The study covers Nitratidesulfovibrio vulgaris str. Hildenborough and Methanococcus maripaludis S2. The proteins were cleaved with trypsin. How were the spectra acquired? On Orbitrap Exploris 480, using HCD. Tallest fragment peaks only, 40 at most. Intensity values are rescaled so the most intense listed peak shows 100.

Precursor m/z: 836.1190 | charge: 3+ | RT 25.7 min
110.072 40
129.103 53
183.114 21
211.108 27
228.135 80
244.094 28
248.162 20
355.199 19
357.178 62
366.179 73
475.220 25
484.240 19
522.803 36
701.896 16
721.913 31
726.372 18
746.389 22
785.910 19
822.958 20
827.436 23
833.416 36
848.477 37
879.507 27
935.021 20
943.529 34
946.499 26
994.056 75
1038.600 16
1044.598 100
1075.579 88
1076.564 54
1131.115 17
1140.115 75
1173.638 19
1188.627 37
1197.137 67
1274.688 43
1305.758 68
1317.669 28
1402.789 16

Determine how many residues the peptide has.
Peptide length = 21 residues.

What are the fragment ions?
248.16: y2+
848.48: y7+
1044.60: y9+
522.80: y9++
1173.64: y10+
1274.69: y11+
1402.79: y12+
701.90: y12++
822.96: y14++
879.51: y15++
943.53: y16++
994.06: y17++
1075.58: y18++
1140.12: y19++
1197.14: y20++
228.14: b2+
357.18: b3+
129.10: y1-H2O+
935.02: y16-NH3++
1188.63: y20-NH3++
211.11: b2-NH3+
244.09: internal-NE

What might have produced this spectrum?
INEYTQIELKTEPVTELKETK, confident
Probable second peptide in the scan: TPGVEIEISGGGSGNGIK, 2+, precursor 836.44. Ions: b4+ 355.20, b5+ 484.24, b7+ 726.37, y10+ 833.42, y11+ 946.50, y14+ 1317.67